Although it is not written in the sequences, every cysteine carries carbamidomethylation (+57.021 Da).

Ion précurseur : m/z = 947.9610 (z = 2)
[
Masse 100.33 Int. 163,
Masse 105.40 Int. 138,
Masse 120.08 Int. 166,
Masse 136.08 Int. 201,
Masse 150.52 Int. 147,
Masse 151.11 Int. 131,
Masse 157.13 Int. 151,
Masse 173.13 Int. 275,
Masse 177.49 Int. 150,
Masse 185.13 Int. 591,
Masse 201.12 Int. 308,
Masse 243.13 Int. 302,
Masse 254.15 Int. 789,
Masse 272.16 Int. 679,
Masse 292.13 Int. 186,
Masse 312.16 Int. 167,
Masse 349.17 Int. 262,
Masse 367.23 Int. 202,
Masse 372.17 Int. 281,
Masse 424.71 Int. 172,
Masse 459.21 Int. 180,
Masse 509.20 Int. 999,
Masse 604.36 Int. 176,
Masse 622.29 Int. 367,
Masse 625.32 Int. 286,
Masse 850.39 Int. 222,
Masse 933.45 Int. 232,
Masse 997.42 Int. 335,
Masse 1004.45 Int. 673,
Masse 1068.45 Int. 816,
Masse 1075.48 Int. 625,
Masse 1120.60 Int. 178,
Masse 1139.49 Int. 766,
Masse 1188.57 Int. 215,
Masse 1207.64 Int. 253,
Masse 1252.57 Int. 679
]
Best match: LASIEELAAM(ox)DILCSDK
Confidence in the match: confident, 99%
Other possibilities: none
Chemical formula: C79H135N19O30S2
Mass error: +0.6 ppm
Explained intensity: 66%
Backbone bonds with an ion: 10 of 16
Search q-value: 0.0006
Taxon: Dictyostelium discoideum
Precursor neutral mass: 1893.907 Da
Order taken from the database: L1-A2, I4-E6, D11-I12, S15-K17
Peaks accounted for:
[
Masse 100.33 Int. 163 = unassigned,
Masse 105.40 Int. 138 = unassigned,
Masse 120.08 Int. 166 = unassigned,
Masse 136.08 Int. 201 = unassigned,
Masse 150.52 Int. 147 = unassigned,
Masse 151.11 Int. 131 = unassigned,
Masse 157.13 Int. 151 = a2,
Masse 173.13 Int. 275 = unassigned,
Masse 177.49 Int. 150 = unassigned,
Masse 185.13 Int. 591 = b2,
Masse 201.12 Int. 308 = int. SI,
Masse 243.13 Int. 302 = int. IE,
Masse 254.15 Int. 789 = b3-18,
Masse 272.16 Int. 679 = b3,
Masse 292.13 Int. 186 = unassigned,
Masse 312.16 Int. 167 = unassigned,
Masse 349.17 Int. 262 = y3,
Masse 367.23 Int. 202 = b4-18,
Masse 372.17 Int. 281 = int. IEE,
Masse 424.71 Int. 172 = unassigned,
Masse 459.21 Int. 180 = unassigned,
Masse 509.20 Int. 999 = y4,
Masse 604.36 Int. 176 = unassigned,
Masse 622.29 Int. 367 = y5,
Masse 625.32 Int. 286 = b6-18,
Masse 850.39 Int. 222 = y7,
Masse 933.45 Int. 232 = unassigned,
Masse 997.42 Int. 335 = y8,
Masse 1004.45 Int. 673 = unassigned,
Masse 1068.45 Int. 816 = y9,
Masse 1075.48 Int. 625 = unassigned,
Masse 1120.60 Int. 178 = unassigned,
Masse 1139.49 Int. 766 = y10,
Masse 1188.57 Int. 215 = y11-64,
Masse 1207.64 Int. 253 = unassigned,
Masse 1252.57 Int. 679 = y11
]

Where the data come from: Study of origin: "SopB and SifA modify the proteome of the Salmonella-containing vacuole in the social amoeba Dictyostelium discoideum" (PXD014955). Species in the dataset: Dictyostelium discoideum and Salmonella enterica subsp. enterica serovar Typhimurium str. 14028S. Sample conditions: fraction: gel slice 1. enzyme=trypsin. Acquisition details: instrument Q Exactive, fragmentation HCD.